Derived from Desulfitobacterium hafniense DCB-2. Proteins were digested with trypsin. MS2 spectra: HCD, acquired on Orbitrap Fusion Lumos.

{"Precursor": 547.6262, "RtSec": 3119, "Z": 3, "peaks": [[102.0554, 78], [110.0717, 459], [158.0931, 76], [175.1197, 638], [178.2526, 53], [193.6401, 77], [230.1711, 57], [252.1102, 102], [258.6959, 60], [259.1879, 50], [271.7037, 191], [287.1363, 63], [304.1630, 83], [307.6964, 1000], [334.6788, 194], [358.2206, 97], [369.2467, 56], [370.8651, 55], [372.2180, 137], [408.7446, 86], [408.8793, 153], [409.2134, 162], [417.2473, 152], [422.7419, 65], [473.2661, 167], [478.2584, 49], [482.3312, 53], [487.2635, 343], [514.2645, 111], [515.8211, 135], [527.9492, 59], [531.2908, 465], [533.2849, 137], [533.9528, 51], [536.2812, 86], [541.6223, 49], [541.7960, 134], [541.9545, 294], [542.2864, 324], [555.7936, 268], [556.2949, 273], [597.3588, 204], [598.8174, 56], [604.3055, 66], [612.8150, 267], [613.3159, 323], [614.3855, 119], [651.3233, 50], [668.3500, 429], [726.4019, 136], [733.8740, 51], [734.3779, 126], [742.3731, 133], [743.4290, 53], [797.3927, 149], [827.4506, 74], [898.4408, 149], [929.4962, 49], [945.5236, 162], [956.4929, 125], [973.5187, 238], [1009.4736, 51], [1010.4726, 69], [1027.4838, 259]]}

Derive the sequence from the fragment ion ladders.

Precursor: m/z 547.6262; charge: 3+; neutral mass: 1639.857 Da.

y ladder, read from the C-terminal end, beginning with water plus a proton (19.018):
y1 175.1197: +156.1019 = R
y2 304.1630: +129.0433 = E
y3 417.2473: +113.0843 = L/I
y4 531.2908: +114.0435 = N
y5 668.3500: +137.0592 = H
y6 797.3927: +129.0427 = E
y7 898.4408: +101.0481 = T
y8 1027.4838: +129.0430 = E
From the last y ion up to MH+: 613.38 = an unread stretch

b ladder from the N-terminus, baseline proton = 1.007:
b? 614.3855: +613.3782 = an unread stretch
b? 743.4290: +129.0435 = E
b? 973.5187: +230.0897 = possibly E + T, or M + V (order not shown)

Result: (613.3782 Da)ETEHNLER, incomplete where a mass is shown. Mass does not tell L from I, so L stands for either.

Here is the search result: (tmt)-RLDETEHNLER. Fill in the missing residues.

(tmt)-RLD weighs 613.375, for the gap of 613.3782.
Total: 1639.848 Da calculated, 1639.857 Da from the precursor.

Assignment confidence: very high, 99%
Annotation: imm. E 102.0554; imm. H 110.0717; y1-17 158.0931; y1 175.1197; b1(2+) 193.6401; whole tag 230.1711; internal-HN 252.1102; y2-17 287.1363; y2 304.1630; b3(2+) 307.6964; y5(2+) 334.6788; b4(2+) 372.2180; y3 417.2473; b5(2+) 422.7419; b6-18(2+) 478.2584; b2-17 482.3312; b6(2+) 487.2635; y4-17 514.2645; y4 531.2908; p-18(3+) 541.6223; p-17(3+) 541.9545; p-17(3+) 13C 542.2864; b7(2+) 555.7936; b7(2+) 13C 556.2949; b3-17 597.3588; b8-17(2+) 604.3055; b8(2+) 612.8150; b8(2+) 13C 613.3159; b3 614.3855; y5-17 651.3233; y5 668.3500; b4-17 726.4019; b10(2+) 733.8740; b4 743.4290; y6 797.3927; b5-17 827.4506; y7 898.4408; a6 945.5236; b6-17 956.4929; b6 973.5187; y8-18 1009.4736; y8 1027.4838